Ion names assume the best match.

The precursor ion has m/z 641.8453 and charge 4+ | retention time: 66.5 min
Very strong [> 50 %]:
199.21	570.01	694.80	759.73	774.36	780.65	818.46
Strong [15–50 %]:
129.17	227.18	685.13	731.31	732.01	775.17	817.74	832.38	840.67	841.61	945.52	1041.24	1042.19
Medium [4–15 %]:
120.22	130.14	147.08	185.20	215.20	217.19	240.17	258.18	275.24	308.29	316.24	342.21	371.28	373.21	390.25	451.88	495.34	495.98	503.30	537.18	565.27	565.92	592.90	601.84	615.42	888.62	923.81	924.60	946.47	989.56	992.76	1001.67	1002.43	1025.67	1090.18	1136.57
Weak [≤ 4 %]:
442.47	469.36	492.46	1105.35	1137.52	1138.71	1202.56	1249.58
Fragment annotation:
- imm F, 120.22
- y1-H2O, 129.17
- y1, 147.08
- a2, 199.21
- b2, 227.18
- y2-H2O, 258.18
- y3-NH3, 373.21
- y3, 390.25
- y4, 503.30
- y10++, 601.84
- b11-H2O++ or y5-NH3, 615.42
- y18+++, 694.80
- y6, 731.31
- y15++ or b8, 888.62
- y16++, 923.81
- y8, 945.52
- y8 13C, 946.47
- y17++, 992.76
- b9, 1001.67
- y18++, 1041.24
- y19++, 1105.35
- y10, 1202.56
Best hit: ILEQPHAVLFVDEKDVVEINEK [high, 99%]
Mods: none
Bond coverage: 12 of 21
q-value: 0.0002
Protein: Ubiquitin carboxyl-terminal hydrolase CYLD (Cyld, Q80TQ2)
Order taken from the database: A7-L9, F10-D12, E13-K14, D15-V16, V17-E18, N20-E21

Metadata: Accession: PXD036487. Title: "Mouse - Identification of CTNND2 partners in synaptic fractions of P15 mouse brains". The sample under study is from Mus musculus. Protease used: trypsin. The instrument was Orbitrap Fusion, and the fragmentation method was HCD. Fragment tolerance: 0.5 m/z.